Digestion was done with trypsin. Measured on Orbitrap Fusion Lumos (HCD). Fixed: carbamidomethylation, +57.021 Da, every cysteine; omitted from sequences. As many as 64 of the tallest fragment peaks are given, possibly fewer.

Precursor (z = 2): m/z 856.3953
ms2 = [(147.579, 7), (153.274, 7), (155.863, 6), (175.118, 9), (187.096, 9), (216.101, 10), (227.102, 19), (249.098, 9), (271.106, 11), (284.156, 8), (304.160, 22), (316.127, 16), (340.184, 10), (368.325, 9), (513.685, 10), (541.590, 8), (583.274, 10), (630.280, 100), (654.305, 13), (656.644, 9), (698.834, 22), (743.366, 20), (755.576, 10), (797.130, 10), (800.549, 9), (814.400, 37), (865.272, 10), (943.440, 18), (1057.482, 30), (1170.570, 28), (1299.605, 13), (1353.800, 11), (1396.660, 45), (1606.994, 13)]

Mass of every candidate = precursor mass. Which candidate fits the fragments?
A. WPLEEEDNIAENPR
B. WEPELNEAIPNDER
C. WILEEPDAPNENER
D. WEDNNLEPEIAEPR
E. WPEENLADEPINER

B (WEPELNEAIPNDER).

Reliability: 99%
Interpreted peaks: 630.280: y5 | 1396.660: y12 | 814.400: y7 | 1057.482: y9 | 1170.570: y10 | 698.834: y12^2 | 304.160: y2 | 743.366: y6 | 227.102: int. EP | 943.440: y8 | 316.127: b2 | 1299.605: y11 | 654.305: int. PELNEA | 340.184: int. PEL | 175.118: y1